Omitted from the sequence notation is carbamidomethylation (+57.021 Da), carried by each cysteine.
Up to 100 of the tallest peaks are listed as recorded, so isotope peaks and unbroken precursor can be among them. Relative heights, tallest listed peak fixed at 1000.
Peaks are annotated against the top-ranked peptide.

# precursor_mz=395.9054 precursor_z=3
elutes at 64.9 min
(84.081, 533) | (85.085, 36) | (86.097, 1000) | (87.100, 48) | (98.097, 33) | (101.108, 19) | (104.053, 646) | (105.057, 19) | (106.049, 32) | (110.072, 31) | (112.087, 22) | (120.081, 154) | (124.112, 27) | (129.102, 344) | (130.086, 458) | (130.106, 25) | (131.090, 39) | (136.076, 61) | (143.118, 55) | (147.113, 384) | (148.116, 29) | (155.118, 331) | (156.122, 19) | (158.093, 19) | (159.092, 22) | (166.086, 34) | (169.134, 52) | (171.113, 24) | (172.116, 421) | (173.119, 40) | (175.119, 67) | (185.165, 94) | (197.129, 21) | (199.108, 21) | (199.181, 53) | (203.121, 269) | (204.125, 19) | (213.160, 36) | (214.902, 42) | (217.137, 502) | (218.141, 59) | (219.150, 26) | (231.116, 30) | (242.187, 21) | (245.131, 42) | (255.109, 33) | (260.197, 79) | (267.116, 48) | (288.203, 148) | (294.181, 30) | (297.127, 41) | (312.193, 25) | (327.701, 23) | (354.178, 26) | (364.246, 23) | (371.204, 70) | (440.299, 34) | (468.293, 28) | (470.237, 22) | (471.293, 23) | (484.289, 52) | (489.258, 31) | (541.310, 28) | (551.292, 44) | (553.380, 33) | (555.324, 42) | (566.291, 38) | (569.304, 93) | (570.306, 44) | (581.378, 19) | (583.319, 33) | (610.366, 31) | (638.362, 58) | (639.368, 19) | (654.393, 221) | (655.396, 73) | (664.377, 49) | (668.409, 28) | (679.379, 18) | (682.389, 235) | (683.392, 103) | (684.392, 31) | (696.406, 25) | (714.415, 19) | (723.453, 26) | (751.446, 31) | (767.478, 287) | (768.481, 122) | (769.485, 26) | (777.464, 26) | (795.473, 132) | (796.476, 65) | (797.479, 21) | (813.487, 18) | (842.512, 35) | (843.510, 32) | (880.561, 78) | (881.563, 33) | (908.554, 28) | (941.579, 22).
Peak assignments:
- Imm-L/I, 86.097
- Imm-M, 104.053
- Imm-K-NH3, 84.081
- a2, 217.137
- y1-NH3, 130.086
- y1, 147.113
- y1-H2O, 129.102
- y2, 260.197
- int. VDR, 371.204
- a2 isotope, 218.141
- int. LVDR, 484.289
- Imm-L/I isotope, 87.100
- b2, 245.131
- y1-NH3 isotope, 131.090
- Imm-K-NH3 isotope, 85.085
- y7, 842.512
- y7 isotope, 843.510
- int. PTL-H2O, 294.181
- y1 isotope, 148.116
- int. RPTL, 468.293
- int. PTL, 312.193
- y1-H2O isotope, 130.106
- y8(2+), 471.293
- y6(2+), 364.246
- y8, 941.579
- Imm-R-NH3, 112.087
- int. DRPT, 470.237
- y2-H2O, 242.187
- Imm-M isotope, 105.057
- Imm-K, 101.108
Sequence: MLVDRPTLLK - 0.99
Formula: C53H96N14O14S
Calculated monoisotopic mass: 1184.6951 Da
Bonds covered: 5 of 9
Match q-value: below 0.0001
Order not fixed by the main ion series: M1-L2, R5-L8

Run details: Sample from Staphylococcus aureus. Experimental condition: strain: SA191REV (sequence type 239); material: cells; medium: LB. Digestion of the proteins employed trypsin. What were the spectra measured on? Q Exactive HF.